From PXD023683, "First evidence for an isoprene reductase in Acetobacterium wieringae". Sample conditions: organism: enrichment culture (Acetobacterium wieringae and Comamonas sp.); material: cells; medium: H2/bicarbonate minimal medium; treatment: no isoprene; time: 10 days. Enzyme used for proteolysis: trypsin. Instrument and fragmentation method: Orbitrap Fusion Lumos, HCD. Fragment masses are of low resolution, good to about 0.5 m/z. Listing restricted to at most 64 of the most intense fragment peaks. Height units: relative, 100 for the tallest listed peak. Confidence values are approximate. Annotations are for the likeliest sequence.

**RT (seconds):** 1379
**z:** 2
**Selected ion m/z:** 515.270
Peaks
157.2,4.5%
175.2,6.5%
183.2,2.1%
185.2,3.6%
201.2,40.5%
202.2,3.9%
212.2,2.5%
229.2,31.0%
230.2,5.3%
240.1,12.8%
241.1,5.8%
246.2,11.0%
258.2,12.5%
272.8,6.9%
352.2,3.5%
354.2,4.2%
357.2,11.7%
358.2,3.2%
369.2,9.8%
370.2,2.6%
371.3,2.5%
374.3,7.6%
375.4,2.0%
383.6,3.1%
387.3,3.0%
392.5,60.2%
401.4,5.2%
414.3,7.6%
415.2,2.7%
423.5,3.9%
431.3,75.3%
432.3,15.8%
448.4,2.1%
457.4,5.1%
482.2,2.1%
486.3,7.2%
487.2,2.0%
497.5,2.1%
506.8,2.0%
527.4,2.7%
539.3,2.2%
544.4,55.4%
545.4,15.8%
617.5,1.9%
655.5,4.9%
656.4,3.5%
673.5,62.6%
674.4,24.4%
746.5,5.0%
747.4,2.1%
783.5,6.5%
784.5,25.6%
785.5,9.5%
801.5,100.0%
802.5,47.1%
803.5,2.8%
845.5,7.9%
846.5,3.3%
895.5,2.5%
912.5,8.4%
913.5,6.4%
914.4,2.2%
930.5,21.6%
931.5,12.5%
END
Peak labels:
| m/z | ion |
|---|---|
| 801.5 | y7 |
| 431.3 | y4 |
| 673.5 | y6 |
| 392.5 | y7-H2O 2+ |
| 544.4 | y5 |
| 802.5 | y7 M+1 |
| 201.2 | a2 |
| 229.2 | b2 |
| 784.5 | b7 |
| 674.4 | y6 M+1 |
| 930.5 | y8 |
| 545.4 | y5 M+1 |
| 432.3 | y4 M+1 |
| 931.5 | y8 M+1 |
| 357.2 | b3 |
| 246.2 | y2 |
| 785.5 | b7 M+1 |
| 912.5 | y8-H2O |
| 374.3 | y3 |
| 414.3 | y4-NH3 |
| 486.3 | b4 |
| 272.8 | y5 2+ |
| 175.2 | y1 |
| 783.5 | y7-H2O |
| 655.5 | y6-H2O |
| 157.2 | y1-H2O |
| 358.2 | b3 M+1 |
| 415.2 | y4-NH3 M+1 |
| 527.4 | y5-NH3 |
| 375.4 | y3 M+1 |
| 487.2 | b4 M+1 |
Candidate: VEQELGQAR (confident, 99%)
Modified residues: none | Chemical formula: C42H72N14O16 | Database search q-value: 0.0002 | Precursor neutral mass: 1028.525 Da